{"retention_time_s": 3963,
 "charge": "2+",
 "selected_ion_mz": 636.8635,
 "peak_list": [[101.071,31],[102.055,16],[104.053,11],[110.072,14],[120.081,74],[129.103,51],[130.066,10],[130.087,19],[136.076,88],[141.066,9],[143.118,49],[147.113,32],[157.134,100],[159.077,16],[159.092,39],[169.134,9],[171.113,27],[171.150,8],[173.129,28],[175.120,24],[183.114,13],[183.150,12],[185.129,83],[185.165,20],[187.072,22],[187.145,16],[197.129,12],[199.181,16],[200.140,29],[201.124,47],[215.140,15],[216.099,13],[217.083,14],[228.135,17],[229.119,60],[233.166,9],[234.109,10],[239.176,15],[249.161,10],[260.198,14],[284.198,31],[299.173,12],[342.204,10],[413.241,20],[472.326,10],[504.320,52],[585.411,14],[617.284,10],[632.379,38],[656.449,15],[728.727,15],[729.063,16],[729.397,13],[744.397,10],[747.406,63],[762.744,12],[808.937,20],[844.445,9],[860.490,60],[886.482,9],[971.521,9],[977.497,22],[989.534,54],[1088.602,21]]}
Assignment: ALVELDGAPFLK
Estimated probability: 99%
PTMs: none; Formula: C60H97N13O17; Calculated monoisotopic mass: 1271.7125 Da; Share of listed intensity explained: 53%; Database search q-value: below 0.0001; Precursor neutral mass: 1271.712 Da; Order not shown by the fragments: A1-L2, G7-A8, P9-F10
Assigned peaks: 102.055 [E immonium], 120.081 [F immonium], 129.103 [y(1)-H2O], 130.087 [y(1)-NH3], 147.113 [y(1)], 157.134 [a(2)], 185.129 [b(2)], 201.124 [VE-CO internal], 229.119 [VE internal], 260.198 [y(2)], 284.198 [b(3)], 342.204 [LVE internal], 413.241 [b(4)], 504.320 [y(4)], 632.379 [y(6)], 729.397 [y(7)-H2O], 747.406 [y(7)], 860.490 [y(8)], 971.521 [y(9)-H2O], 989.534 [y(9)], 1088.602 [y(10)]

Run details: Sample conditions: organism: mouse cecal microbiota; treatment: 100% U-13C glucose labelling; medium: deoxygenated M9 medium with 0.3 g/L sodium thioglycolate; setting: anaerobic incubation. The digest was prepared with trypsin. The measurements used Orbitrap Fusion Lumos as the mass spectrometer and HCD for fragmentation.